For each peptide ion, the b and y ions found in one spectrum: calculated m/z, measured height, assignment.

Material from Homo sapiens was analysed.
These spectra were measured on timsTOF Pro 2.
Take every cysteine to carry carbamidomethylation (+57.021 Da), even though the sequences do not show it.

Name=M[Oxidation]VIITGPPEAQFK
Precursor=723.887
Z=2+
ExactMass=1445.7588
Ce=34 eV
          MZ       height          Ion
======================================
      247.11           21          b2+
      360.20           47          b3+
      422.24           10          y3+
      473.28           27          b4+
      493.28           17          y4+
      574.33           31          b5+
      622.32           16          y5+
      631.35           22          b6+
      719.37           39          y6+
      728.40           20          b7+
      816.43           66          y7+
      873.45           45          y8+
      954.50           14          b9+
      974.49          100          y9+
     1087.58           18         y10+
     1153.59           18         b11+
     1200.66           13         y11+
     1299.73            3         y12+
     1300.66           17         b12+
$$$$

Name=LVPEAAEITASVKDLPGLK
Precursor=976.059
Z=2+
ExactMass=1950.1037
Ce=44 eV
          MZ       height          Ion
======================================
      414.27           45          y4+
      439.26           63          b4+
      527.36           60          y5+
      581.33           72          b6+
      642.38           65          y6+
      710.37           93          b7+
      770.48           74          y7+
      823.46           53          b8+
      869.55           59          y8+
      924.50           29          b9+
      956.58           58          y9+
     1027.61           58         y10+
     1128.66           69         y11+
     1241.75           24         y12+
     1370.79           43         y13+
     1424.76          100         b14+
     1537.85           56         b15+
$$$$

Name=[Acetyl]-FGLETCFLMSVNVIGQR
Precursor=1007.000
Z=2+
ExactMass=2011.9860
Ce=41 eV
          MZ       height          Ion
======================================
      247.11           86          b2+
      360.19          100          b3+
      360.20           36          y3+
      572.35           87          y5+
     1327.61           13         b11+
     1653.80           64         b14+
     1653.81           45         y14+
$$$$

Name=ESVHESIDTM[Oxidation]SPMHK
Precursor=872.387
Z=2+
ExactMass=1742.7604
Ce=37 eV
          MZ       height          Ion
======================================
      284.17           42          y2+
      453.21           42          b4+
      582.25           11          b5+
      669.28          100          b6+
      897.39           35          b8+
      962.41           40          y8+
      998.44           45          b9+
     1145.48           38         b10+
     1162.52           51         y10+
     1291.57           65         y11+
     1329.56           42         b12+
$$$$

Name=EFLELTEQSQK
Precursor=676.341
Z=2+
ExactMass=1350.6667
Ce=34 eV
          MZ       height          Ion
======================================
      277.12            7          b2+
      390.20           14          b3+
      519.24           16          b4+
      619.30           41          y5+
      632.33           29          b5+
      720.35           57          y6+
      833.44          100          y7+
      962.48           21          y8+
     1075.56            8          y9+
$$$$

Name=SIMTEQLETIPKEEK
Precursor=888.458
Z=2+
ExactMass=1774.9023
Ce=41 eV
          MZ       height          Ion
======================================
      332.16           55          b3+
      433.21           71          b4+
      533.29           51          y4+
      630.35          100          y5+
      690.31           55          b6+
      743.43           91          y6+
      803.40           70          b7+
      844.48           67          y7+
      932.44           56          b8+
      973.52           59          y8+
     1033.49           54          b9+
     1086.60           73          y9+
     1146.57           56         b10+
     1214.66           54         y10+
     1343.71           26         y11+
     1444.75           29         y12+
     1575.79           48         y13+
$$$$

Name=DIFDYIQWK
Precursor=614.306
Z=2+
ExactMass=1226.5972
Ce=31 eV
          MZ       height          Ion
======================================
      229.12           68          b2+
      333.19           21          y2+
      376.19           47          b3+
      461.25           20          y3+
      491.21           56          b4+
      574.33           39          y4+
      737.40          100          y5+
      767.36           17          b6+
      852.43           44          y6+
      999.49           39          y7+
     1112.58            8          y8+
$$$$

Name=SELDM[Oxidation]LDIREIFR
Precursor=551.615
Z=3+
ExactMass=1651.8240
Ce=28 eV
          MZ       height          Ion
======================================
      217.08           25          b2+
      417.25           41         y6++
      445.19           22          b4+
      474.77           34         y7++
      604.83           42         y9++
      662.34           33        y10++
      718.88          100        y11++
      933.42           31          b8+
$$$$

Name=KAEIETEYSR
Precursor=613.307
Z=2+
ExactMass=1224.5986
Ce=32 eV
          MZ       height          Ion
======================================
      329.18           97          b3+
      425.21          100          y3+
      571.31           47          b5+
      655.30           11          y5+
      784.35           99          y6+
      801.40           88          b7+
      897.43           88          y7+
     1026.47           12          y8+
     1051.49           79          b9+
     1097.51           67          y9+
$$$$

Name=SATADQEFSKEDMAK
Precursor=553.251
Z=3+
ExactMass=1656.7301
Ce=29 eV
          MZ       height          Ion
======================================
      260.12           24          b3+
      349.19           24          y3+
      464.22           31          y4+
      542.75           33         y9++
      574.25           25          b6+
      593.26           20          y5+
      597.77           22        b11++
      606.78           24        y10++
      664.30           47        y11++
      699.81           40        y12++
      721.35           14          y6+
      750.34          100        y13++
      756.32           45        b14++
      785.86           25        y14++
      808.39           47          y7+
      955.46           20          y8+
     1084.50           10          y9+
     1194.53           18         b11+
     1212.56            4         y10+
     1327.58           19         y11+
$$$$

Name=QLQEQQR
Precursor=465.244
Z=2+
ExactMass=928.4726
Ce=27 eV
          MZ       height          Ion
======================================
      242.15           53          b2+
      303.18           51          y2+
      370.21           47          b3+
      431.24           28          y3+
      560.28           46          y4+
      688.34          100          y5+
      755.37           36          b6+
      801.42           39          y6+
$$$$

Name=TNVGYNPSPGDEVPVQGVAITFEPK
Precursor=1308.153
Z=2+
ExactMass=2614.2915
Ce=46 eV
          MZ       height          Ion
======================================
      520.28           63          y4+
      621.32           48          y5+
      649.29           14          b6+
      805.45          100          y7+
      961.54           96          y9+
     1231.52           74         b12+
     1285.72           56         y12+
$$$$